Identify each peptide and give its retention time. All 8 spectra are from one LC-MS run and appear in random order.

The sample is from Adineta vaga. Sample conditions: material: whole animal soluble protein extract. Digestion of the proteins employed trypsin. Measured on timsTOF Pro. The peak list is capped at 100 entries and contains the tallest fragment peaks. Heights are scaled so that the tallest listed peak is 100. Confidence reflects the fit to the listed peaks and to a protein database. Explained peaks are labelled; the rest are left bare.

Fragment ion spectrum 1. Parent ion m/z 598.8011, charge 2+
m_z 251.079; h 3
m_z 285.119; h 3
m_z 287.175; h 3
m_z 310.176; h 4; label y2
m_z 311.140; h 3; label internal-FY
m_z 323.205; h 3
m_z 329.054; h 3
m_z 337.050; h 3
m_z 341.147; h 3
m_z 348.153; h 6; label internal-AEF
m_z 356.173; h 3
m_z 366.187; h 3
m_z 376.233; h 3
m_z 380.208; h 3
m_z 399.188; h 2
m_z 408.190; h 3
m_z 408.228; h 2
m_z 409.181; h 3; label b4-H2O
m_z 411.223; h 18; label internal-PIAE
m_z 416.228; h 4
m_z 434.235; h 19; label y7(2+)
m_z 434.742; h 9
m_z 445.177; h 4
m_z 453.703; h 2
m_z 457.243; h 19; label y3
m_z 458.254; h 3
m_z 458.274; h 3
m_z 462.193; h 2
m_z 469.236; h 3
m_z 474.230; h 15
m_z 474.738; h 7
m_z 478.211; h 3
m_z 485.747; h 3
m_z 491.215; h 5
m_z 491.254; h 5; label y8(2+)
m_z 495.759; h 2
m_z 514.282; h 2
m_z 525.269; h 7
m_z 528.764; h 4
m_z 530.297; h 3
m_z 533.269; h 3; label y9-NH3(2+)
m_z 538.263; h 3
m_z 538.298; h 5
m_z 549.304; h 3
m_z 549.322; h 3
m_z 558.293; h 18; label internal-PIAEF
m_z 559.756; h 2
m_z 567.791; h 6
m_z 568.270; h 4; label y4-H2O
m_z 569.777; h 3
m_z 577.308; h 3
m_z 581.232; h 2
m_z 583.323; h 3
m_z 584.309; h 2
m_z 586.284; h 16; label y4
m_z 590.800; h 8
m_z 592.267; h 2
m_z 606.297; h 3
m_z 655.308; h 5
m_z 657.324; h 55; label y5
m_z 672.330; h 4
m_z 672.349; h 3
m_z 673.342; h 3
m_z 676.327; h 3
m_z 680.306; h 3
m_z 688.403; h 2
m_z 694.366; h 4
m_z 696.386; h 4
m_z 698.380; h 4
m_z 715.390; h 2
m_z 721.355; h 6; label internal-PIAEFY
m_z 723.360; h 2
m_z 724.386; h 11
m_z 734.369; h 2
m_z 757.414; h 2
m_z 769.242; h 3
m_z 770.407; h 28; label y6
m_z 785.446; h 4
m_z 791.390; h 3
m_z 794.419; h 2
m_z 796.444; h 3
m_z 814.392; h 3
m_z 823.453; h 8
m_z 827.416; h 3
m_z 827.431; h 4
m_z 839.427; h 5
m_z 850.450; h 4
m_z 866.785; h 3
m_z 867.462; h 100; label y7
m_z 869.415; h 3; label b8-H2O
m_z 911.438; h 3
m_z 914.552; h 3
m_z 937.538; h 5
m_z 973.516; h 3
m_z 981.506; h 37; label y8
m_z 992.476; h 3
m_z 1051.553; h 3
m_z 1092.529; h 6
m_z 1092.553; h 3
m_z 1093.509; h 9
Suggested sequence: NTNPIAEFYK
Conf.: almost certain, 99%
Close rivals: nothing close
RT: 48.9 min

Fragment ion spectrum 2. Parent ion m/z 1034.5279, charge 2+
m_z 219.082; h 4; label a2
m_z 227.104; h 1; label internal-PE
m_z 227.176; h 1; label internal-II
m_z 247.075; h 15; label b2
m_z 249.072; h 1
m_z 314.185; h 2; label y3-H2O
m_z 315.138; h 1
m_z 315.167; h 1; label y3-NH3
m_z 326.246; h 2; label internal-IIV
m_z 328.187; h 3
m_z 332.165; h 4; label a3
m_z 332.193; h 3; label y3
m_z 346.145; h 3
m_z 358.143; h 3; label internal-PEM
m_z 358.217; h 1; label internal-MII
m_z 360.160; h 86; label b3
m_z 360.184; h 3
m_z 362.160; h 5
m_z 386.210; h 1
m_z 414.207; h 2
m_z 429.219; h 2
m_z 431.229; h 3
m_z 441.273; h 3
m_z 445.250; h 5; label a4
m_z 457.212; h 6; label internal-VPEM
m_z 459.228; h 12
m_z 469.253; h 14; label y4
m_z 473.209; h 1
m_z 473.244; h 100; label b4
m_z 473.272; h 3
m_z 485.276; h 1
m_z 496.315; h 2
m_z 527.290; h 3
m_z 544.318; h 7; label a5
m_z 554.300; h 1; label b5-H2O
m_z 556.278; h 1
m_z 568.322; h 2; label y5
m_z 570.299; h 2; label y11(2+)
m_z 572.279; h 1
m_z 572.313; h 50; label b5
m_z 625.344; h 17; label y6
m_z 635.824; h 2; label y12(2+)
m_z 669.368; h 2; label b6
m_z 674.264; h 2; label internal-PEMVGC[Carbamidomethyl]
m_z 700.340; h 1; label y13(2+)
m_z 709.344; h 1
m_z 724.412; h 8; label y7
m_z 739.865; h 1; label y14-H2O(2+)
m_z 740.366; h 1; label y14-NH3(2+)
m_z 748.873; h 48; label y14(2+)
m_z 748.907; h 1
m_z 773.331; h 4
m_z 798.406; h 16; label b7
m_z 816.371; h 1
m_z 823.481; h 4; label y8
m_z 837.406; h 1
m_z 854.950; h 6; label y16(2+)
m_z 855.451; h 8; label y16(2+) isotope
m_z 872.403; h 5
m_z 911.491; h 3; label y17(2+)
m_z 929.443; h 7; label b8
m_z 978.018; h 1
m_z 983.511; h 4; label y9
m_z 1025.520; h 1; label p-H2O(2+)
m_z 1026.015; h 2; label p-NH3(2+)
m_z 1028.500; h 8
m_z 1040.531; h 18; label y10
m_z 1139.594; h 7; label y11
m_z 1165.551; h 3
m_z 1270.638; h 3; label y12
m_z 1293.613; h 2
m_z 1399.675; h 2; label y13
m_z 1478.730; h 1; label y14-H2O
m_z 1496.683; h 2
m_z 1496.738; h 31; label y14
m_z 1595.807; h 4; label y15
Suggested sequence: DMIIVPEMVGC[Carbamidomethyl]VVGVHQGK
Conf.: almost certain, 99%
Close rivals: nothing close
RT: 81.1 min

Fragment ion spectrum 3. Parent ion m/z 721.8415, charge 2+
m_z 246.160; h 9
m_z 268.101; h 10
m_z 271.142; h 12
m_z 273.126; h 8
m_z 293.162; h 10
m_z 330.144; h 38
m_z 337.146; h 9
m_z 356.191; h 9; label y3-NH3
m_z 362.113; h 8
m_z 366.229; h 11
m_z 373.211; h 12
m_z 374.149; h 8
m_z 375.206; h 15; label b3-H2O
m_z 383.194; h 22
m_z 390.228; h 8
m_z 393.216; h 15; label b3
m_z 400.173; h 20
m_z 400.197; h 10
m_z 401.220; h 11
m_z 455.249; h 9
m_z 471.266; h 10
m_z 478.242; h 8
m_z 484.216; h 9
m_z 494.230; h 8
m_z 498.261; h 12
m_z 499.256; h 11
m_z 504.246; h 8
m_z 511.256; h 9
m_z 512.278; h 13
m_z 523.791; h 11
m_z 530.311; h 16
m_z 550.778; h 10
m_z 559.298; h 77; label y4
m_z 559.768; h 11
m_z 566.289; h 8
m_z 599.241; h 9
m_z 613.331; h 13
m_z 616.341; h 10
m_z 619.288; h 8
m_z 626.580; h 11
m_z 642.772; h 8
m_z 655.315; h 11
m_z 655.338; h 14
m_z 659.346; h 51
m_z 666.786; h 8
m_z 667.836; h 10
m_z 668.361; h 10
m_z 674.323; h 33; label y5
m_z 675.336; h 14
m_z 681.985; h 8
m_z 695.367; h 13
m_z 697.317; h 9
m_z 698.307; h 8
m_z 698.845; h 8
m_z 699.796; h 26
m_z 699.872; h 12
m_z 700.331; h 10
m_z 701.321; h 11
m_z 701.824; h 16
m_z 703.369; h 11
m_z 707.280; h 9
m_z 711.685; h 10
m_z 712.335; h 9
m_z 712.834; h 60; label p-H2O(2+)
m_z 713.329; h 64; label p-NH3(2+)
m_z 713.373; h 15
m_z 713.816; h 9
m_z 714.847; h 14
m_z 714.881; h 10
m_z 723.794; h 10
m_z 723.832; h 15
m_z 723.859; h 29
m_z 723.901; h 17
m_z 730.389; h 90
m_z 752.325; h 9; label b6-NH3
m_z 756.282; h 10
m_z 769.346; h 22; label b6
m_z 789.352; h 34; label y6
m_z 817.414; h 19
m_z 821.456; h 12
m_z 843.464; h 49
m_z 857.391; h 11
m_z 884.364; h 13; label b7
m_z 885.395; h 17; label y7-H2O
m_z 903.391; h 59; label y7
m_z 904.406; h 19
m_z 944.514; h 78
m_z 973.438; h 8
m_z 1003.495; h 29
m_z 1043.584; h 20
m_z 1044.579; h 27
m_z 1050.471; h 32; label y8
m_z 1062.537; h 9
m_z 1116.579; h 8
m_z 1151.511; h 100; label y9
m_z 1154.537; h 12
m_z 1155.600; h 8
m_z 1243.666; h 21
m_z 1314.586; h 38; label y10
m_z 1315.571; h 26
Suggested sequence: KYTFNDDWTPR
Conf.: almost certain, 99%
Close rivals: nothing close
RT: 38.9 min

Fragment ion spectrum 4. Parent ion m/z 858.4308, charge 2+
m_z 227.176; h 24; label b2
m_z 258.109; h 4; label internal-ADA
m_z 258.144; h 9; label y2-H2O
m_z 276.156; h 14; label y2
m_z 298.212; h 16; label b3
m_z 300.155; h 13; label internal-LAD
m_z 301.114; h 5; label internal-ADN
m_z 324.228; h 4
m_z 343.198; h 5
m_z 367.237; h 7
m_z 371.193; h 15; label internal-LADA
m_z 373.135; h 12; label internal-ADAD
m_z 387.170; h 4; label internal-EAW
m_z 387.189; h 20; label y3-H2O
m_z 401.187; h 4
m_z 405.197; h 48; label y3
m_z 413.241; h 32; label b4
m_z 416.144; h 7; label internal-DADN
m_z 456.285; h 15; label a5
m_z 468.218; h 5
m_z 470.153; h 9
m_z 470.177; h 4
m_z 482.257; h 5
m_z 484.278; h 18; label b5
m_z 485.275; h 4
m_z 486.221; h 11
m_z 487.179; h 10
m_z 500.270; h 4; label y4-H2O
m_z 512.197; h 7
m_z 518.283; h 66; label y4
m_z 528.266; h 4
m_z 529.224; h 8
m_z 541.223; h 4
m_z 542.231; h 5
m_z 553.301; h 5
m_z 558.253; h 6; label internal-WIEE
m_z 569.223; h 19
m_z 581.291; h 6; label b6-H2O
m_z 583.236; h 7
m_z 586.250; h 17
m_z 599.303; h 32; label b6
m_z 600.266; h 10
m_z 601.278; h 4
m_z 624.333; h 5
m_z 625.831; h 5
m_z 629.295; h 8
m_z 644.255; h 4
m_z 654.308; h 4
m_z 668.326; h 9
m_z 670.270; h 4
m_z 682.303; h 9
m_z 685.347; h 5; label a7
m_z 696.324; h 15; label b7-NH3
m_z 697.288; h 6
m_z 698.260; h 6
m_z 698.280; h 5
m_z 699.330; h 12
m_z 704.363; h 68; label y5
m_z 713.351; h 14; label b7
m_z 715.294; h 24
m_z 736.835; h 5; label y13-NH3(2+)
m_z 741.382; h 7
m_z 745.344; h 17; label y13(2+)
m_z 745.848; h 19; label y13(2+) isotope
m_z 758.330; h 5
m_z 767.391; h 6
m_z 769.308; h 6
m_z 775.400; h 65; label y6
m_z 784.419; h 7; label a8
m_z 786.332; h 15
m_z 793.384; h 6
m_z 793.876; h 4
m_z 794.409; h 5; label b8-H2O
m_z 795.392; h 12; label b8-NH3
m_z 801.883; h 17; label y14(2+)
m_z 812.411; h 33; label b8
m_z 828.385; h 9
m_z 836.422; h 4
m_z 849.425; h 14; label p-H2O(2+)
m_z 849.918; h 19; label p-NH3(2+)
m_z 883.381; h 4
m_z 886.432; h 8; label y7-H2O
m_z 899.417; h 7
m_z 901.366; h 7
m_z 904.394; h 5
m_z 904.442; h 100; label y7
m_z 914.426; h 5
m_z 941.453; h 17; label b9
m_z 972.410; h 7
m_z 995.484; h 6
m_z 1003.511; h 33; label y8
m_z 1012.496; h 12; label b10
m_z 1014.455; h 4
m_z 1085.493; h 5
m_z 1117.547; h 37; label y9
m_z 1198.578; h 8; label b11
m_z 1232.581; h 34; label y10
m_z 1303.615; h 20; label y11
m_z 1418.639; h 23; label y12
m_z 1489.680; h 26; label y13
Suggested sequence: LLADADNVEAWIEEK
Conf.: almost certain, 99%
Close rivals: nothing close
RT: 77.3 min

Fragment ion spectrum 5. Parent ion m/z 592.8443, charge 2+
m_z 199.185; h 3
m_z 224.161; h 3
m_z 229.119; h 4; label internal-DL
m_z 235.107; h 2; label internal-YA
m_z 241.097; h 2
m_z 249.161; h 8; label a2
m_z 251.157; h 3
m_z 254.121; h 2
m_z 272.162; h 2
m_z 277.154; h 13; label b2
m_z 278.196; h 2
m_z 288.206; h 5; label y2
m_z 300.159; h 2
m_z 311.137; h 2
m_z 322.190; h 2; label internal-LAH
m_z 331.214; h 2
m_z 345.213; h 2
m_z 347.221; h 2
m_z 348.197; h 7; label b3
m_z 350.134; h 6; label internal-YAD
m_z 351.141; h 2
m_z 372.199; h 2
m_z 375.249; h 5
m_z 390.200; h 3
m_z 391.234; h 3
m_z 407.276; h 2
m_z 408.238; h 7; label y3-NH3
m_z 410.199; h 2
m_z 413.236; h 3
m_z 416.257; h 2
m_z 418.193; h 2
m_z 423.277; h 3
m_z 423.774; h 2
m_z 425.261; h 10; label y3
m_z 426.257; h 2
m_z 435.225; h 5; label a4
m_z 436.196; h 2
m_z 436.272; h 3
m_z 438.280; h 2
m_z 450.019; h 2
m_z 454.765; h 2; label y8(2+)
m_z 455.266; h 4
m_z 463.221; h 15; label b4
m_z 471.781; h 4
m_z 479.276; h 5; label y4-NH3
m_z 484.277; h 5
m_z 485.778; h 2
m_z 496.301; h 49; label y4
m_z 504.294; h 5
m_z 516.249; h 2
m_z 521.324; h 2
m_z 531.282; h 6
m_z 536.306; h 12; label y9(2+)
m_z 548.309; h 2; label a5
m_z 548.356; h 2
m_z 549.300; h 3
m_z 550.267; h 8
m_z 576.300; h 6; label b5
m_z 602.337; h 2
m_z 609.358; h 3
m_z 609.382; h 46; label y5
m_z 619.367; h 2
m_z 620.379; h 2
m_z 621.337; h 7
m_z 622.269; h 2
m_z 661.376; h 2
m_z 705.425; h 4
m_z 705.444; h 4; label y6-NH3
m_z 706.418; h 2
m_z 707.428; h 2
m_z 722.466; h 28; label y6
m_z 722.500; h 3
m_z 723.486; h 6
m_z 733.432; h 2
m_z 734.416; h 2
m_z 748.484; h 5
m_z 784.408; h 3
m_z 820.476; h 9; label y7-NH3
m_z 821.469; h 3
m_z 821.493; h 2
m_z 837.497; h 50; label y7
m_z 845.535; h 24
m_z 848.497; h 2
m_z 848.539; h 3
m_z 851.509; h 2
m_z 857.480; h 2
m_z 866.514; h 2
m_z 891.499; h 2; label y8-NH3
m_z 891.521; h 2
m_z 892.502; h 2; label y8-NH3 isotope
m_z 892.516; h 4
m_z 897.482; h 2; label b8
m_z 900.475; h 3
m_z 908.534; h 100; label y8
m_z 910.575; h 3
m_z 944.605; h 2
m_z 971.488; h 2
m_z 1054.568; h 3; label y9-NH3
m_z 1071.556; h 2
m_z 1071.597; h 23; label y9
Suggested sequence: LYADLLAHLR
Conf.: almost certain, 99%
Close rivals: nothing close
RT: 60.6 min

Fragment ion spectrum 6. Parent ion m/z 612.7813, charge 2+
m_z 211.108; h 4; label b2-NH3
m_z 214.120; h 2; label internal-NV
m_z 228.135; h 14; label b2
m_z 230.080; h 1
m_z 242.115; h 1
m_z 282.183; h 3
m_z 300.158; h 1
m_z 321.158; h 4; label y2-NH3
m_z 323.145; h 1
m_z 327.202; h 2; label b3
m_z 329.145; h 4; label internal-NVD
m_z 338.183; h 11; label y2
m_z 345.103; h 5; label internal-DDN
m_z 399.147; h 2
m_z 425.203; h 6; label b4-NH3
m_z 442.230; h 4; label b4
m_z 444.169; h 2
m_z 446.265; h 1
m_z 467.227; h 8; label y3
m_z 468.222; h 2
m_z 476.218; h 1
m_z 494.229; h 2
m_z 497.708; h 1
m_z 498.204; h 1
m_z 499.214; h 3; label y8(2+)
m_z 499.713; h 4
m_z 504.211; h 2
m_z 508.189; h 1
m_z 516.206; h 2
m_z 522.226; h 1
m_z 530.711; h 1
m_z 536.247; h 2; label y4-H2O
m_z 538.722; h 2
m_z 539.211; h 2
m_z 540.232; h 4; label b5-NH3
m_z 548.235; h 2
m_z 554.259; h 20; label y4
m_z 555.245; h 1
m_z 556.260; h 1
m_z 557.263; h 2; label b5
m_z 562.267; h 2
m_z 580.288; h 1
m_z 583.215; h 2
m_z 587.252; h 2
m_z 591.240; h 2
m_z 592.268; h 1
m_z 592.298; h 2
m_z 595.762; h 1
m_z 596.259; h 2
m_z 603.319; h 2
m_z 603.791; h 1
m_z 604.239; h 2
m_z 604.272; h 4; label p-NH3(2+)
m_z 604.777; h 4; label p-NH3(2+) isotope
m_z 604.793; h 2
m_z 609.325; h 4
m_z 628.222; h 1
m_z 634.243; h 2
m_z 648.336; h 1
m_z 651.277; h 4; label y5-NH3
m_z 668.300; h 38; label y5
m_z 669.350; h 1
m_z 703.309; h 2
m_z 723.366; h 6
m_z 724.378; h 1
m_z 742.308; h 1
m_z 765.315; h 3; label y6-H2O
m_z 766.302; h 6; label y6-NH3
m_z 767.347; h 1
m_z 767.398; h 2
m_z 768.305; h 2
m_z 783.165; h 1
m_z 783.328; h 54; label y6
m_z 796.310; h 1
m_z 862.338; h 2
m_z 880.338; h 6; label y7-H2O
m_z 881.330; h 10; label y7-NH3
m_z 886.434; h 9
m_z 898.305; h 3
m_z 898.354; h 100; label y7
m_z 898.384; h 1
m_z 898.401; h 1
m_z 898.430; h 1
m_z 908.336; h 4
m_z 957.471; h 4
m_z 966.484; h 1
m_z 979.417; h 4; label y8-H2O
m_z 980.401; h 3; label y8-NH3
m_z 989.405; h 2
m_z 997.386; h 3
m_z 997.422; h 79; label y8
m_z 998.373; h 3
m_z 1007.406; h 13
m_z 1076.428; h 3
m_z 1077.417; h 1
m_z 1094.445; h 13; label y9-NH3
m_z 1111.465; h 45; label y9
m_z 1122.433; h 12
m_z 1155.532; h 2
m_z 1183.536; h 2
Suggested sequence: INVDDNSEYR
Conf.: almost certain, 99%
Close rivals: nothing close
RT: 23.2 min

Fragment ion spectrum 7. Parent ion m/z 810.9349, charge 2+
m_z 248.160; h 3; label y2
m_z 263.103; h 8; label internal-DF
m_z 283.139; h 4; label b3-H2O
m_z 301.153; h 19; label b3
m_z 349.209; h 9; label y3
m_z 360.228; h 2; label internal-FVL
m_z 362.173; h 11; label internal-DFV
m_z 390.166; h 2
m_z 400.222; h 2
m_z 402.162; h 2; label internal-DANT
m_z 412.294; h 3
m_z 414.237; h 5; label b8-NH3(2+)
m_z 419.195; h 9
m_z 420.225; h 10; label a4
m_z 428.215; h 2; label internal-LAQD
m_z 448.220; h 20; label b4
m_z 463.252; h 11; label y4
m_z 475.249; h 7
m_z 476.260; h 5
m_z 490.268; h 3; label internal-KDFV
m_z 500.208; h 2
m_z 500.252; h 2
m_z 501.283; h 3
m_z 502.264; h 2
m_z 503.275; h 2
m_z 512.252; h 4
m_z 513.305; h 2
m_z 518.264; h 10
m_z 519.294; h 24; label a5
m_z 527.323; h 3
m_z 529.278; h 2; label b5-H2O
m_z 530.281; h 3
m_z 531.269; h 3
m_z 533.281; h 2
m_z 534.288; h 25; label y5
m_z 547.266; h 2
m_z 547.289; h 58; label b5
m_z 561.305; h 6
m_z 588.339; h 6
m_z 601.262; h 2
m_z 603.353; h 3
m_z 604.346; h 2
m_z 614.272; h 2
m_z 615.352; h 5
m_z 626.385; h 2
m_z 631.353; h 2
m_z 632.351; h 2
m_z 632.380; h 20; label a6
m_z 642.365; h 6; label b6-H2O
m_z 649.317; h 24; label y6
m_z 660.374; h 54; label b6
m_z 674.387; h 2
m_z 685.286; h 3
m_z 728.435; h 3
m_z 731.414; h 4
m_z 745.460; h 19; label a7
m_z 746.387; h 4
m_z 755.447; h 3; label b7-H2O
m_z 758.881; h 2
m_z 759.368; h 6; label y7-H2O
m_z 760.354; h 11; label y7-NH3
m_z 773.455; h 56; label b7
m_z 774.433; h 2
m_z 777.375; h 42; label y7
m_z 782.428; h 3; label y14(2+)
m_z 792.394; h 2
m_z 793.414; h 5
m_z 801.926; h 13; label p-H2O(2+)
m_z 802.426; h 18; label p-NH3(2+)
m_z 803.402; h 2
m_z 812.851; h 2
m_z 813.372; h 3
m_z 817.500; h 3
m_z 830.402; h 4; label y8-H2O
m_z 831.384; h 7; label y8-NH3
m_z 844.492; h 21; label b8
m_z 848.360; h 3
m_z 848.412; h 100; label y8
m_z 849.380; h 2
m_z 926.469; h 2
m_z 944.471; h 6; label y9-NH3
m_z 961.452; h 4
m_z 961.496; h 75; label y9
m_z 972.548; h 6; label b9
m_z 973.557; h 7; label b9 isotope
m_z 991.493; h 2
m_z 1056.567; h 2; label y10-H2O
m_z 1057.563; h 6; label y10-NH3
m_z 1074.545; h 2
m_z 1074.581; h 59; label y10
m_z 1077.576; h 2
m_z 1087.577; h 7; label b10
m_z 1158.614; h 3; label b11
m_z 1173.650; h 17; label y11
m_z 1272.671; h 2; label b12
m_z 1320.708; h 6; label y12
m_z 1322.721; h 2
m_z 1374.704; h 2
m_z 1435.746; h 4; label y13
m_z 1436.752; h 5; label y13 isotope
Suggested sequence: GKDFVLLAQDANTTK
Conf.: almost certain, 99%
Close rivals: nothing close
RT: 40.1 min

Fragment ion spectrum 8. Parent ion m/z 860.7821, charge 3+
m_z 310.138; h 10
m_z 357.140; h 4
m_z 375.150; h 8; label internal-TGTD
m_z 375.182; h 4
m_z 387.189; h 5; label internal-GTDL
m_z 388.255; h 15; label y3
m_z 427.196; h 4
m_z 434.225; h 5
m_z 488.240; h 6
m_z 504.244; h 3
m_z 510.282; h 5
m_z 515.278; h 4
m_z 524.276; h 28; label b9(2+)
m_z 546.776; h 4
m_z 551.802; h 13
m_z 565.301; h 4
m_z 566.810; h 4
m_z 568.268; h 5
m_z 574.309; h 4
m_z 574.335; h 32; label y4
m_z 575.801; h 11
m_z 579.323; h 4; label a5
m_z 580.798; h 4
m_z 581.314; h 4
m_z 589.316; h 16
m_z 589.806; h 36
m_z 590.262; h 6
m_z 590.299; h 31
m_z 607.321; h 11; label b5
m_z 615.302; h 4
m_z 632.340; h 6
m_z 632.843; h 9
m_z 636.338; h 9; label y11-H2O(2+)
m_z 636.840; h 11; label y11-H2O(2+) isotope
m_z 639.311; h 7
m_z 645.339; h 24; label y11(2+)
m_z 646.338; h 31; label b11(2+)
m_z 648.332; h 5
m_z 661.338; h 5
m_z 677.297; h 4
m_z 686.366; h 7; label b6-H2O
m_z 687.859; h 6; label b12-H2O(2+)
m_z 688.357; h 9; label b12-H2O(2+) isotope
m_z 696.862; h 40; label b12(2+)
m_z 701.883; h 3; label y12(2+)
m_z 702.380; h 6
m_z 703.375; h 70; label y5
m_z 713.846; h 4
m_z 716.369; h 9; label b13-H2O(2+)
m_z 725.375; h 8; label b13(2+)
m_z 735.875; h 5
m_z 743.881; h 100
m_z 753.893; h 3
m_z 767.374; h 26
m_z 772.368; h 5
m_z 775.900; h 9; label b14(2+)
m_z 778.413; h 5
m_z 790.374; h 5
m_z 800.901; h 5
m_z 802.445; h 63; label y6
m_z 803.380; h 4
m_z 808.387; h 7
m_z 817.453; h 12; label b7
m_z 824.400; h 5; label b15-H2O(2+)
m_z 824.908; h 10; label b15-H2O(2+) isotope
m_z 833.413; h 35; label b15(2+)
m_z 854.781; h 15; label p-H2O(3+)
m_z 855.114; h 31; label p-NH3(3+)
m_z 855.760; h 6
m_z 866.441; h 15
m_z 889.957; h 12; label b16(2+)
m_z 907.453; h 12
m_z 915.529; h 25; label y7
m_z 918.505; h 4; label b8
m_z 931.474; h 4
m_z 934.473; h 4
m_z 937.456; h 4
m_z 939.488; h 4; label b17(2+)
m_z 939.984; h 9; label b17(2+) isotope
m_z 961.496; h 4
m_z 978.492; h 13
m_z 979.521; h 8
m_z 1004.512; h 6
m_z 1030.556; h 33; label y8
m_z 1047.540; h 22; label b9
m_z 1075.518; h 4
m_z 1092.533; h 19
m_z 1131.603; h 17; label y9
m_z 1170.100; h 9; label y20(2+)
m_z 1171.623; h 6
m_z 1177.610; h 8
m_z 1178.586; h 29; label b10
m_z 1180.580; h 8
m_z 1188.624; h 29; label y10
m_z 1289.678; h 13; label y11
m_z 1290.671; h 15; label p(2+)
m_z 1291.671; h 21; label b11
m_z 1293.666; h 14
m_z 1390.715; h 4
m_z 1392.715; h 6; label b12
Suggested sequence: LQVEHPITEMITGTDLVEWQIK
Conf.: almost certain, 99%
Close rivals: nothing close
RT: 85.6 min